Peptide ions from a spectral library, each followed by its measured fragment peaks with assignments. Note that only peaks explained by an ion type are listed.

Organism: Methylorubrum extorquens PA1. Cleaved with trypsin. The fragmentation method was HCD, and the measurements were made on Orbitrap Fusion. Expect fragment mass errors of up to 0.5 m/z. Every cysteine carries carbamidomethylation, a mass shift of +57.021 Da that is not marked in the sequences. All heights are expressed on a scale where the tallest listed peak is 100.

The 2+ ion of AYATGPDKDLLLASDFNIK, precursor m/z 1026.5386
(129.2 21) (y1-H2O)
(130.2 22) (y1-NH3)
(136.3 23) (Y immonium)
(207.1 53) (a2)
(235.2 31) (b2)
(260.2 32) (y2)
(357.2 22) (y3-NH3)
(407.2 16) (b4)
(464.2 17) (b5)
(521.3 45) (y4)
(567.4 17) (y10++)
(723.4 48) (y6)
(724.4 20) (y6 M+1)
(766.6 51) (b15++)
(794.5 42) (y7)
(823.8 45) (y15++)
(874.4 100) (y16++)
(907.6 20) (y8)
(909.6 50) (y17++)
(953.6 27) (b18++)
(1020.7 26) (y9)
(1145.6 41) (b11)
(1241.8 16) (b12-NH3)
(1258.8 29) (b12)
(1259.7 29) (b12 M+1)
(1329.8 26) (b13)
(1531.8 50) (b15)
(1532.9 28) (b15 M+1)
Probability correct: 0.99

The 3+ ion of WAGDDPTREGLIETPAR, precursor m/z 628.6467
(159.0 26) (W immonium)
(175.1 9) (y1)
(230.1 20) (a2)
(258.1 8) (b2)
(343.2 8) (y3)
(444.2 19) (y4)
(573.4 12) (y5)
(670.7 82) (y12++)
(686.4 5) (y6)
(728.1 22) (y13++)
(814.2 100) (y15++)
(849.8 57) (y16++)
Probability correct: 0.99

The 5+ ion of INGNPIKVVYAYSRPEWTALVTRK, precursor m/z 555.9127
(129.2 32) (y1-H2O)
(136.1 53) (Y immonium)
(286.2 27) (y2-NH3)
(399.1 18) (b4)
(404.3 21) (y3)
(488.1 21) (y8++)
(503.3 100) (y4)
(504.3 18) (y4 M+1)
(616.5 39) (y5)
(687.4 22) (y6)
(722.5 37) (y12++)
(723.4 75) (y18+++)
(803.9 18) (y13++)
(836.8 36) (b15++ or b8)
(839.6 56) (y14++)
(921.4 98) (y15++)
(970.7 43) (y16++)
Probability correct: 0.99

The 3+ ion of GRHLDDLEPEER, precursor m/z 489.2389
(175.2 20) (y1)
(214.2 5) (b2)
(265.6 34) (y4++)
(290.1 18) (b5++)
(304.1 26) (y2)
(333.2 5) (b3-H2O)
(347.7 72) (b6++)
(351.1 9) (b3)
(386.7 6) (y6++)
(404.1 24) (b7++)
(433.1 12) (y3)
(468.7 12) (b8++)
(513.2 8) (y4-NH3)
(530.3 100) (y4)
(531.3 16) (y4 M+1)
(579.2 12) (b5)
(641.3 8) (y5-H2O)
(659.4 18) (y5)
(694.3 53) (b6)
(695.4 12) (b6 M+1)
(807.6 13) (b7)
(936.6 12) (b8)
Probability correct: 0.99